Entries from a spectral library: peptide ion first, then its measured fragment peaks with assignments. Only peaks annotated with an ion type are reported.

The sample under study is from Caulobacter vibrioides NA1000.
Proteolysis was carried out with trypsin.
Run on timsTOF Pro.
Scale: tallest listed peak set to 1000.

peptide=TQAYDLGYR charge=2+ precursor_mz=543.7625
301.149 | 87 <b(3)>
321.159 | 24 <y(2)-NH3>
338.184 | 21 <y(2)>
395.204 | 153 <y(3)>
447.187 | 36 <b(4)-NH3>
491.256 | 20 <y(4)-NH3>
508.286 | 422 <y(4)>
534.754 | 17 <precursor-H2O(2+)>
535.249 | 80 <precursor-NH3(2+)>
561.226 | 18 <b(5)-H2O>
623.313 | 267 <y(5)>
786.374 | 586 <y(6)>
857.409 | 1000 <y(7)>
967.467 | 140 <y(8)-H2O>
968.445 | 121 <y(8)-NH3>
Conf.: firm

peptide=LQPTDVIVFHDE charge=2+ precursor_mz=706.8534
225.121 | 153 <b(2)-NH3>
242.153 | 74 <b(2)>
314.131 | 126 <internal PTD>
384.200 | 45 <internal VFH>
413.204 | 224 <internal PTDV>
429.230 | 45 <internal TDVI>
497.283 | 49 <internal IVFH>
526.284 | 82 <internal PTDVI>
547.209 | 346 <y(4)>
625.356 | 95 <internal PTDVIV>
637.318 | 50 <b(6)-NH3>
641.795 | 50 <y(11)-NH3(2+)>
646.285 | 226 <y(5)>
650.304 | 50 <y(11)(2+)>
759.357 | 129 <y(6)>
858.427 | 169 <y(7)>
973.470 | 200 <y(8)>
1171.561 | 1000 <y(10)>
Conf.: firm

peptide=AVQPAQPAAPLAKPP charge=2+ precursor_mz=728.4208
213.125 | 151 <y(2)>
297.157 | 145 <internal QPA>
299.171 | 121 <b(3)>
341.219 | 209 <y(3)>
410.277 | 93 <internal PLAK>
412.252 | 64 <y(4)>
467.262 | 117 <b(5)>
536.281 | 185 <internal PAQPAA>
567.326 | 131 <a(6)>
579.343 | 361 <y(12)(2+)>
595.315 | 364 <b(6)>
622.388 | 172 <y(6)>
719.906 | 82 <precursor-NH3(2+)>
763.404 | 73 <b(8)>
834.442 | 248 <b(9)>
861.517 | 1000 <y(9)>
972.558 | 50 <y(10)-NH3>
1115.620 | 107 <b(12)>
1157.669 | 237 <y(12)>
1285.727 | 307 <y(13)>
1455.830 | 276 <precursor>
Conf.: firm